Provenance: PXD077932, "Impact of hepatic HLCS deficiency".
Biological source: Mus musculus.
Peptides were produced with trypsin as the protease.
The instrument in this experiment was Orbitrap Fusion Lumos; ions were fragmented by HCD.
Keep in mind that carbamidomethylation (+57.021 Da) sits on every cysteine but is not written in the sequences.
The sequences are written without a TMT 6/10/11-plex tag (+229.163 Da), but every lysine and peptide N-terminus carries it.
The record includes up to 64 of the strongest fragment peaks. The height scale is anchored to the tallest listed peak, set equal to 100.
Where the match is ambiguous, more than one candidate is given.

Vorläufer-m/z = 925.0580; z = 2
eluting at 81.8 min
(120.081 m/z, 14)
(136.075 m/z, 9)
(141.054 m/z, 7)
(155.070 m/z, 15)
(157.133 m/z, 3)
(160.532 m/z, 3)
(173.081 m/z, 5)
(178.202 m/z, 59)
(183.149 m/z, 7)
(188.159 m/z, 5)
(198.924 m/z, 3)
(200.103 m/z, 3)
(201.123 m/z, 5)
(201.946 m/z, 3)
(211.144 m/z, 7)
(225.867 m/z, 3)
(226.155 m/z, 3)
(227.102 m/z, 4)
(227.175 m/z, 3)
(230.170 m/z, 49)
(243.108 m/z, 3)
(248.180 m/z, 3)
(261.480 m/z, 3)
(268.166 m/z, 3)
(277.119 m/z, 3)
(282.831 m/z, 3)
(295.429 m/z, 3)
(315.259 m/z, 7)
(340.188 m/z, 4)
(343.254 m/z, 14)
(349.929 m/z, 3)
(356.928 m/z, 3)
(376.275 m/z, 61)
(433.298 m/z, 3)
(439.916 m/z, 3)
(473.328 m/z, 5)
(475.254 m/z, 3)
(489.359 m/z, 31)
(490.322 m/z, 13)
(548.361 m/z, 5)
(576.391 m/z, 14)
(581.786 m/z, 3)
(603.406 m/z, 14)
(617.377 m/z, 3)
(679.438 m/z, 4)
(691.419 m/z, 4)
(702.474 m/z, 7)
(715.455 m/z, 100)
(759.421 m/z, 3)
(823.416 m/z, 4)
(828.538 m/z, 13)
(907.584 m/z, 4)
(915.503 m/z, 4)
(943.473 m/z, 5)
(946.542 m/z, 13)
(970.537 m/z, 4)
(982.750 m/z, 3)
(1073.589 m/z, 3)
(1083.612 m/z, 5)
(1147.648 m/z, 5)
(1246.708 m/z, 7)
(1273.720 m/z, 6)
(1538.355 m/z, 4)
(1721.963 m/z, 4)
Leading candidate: LFLVEDLVDSLK
Posterior probability: 99%
Modifications: only the fixed ones | Calculated mass: 1848.1014 Da | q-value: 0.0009 | Taxon: Mus musculus | Precursor neutral mass: 1848.101 Da | Residues the ladder does not order: E5-D6, L7-V8
Interpreted peaks: imm(F) (120.081), tag ion (230.170), a1 (315.259), b1 (343.254), y1 (376.275), y2 (489.359), b2 (490.322), y3 (576.391), b3 (603.406), y4 (691.419), b4 (702.474), b6 (946.542), y8 (1147.648), y9 (1246.708), b9 (1273.720)